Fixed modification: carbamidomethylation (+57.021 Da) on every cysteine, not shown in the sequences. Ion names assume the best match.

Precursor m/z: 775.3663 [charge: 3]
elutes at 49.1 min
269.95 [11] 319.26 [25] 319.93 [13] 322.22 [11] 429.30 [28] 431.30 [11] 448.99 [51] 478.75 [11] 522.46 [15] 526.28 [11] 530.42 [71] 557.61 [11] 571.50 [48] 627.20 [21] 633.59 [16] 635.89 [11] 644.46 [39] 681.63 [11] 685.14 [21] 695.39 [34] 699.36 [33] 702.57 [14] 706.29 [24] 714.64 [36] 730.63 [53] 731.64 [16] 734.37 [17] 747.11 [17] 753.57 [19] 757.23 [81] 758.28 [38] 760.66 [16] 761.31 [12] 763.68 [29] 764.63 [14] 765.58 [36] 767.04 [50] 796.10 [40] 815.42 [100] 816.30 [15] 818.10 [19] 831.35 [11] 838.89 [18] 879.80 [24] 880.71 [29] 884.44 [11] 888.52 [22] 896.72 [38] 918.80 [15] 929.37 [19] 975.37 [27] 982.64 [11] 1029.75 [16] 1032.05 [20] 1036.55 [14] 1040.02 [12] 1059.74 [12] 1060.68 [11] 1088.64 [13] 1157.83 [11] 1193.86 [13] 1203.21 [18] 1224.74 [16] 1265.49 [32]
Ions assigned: y5 (571.50), y8 +PNN (896.72), y8^2 (448.99), y9 +Y (1059.74), y9^2 (530.42), y14^2 (815.42), b6 (695.39), b11 (1265.49), b11^2 (633.59), b12^2 +Y (714.64), b13^2 +P (763.68), b17^2 (975.37), b18^2 +I (1032.05), b7-18 (734.37), b8-18 (831.35)
Candidate sequences:
1. YSDSLEGPWTEYPNNPVISR (good, 90%)
Molecular formula: C104H150N26O35; Precursor error: +0.6 ppm; Bonds covered: 7 of 19

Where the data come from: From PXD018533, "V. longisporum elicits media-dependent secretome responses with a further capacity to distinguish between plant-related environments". Organism of origin: Verticillium longisporum. Sample conditions: strain: Vl43; material: culture supernatant (exoproteome); medium: simulated xylem medium; time: 4 days in test medium after 4 days pre-culture. The proteins were cleaved with trypsin. Instrument: LTQ Orbitrap Velos (fragmentation by CID). Fragment tolerance: 0.5 m/z.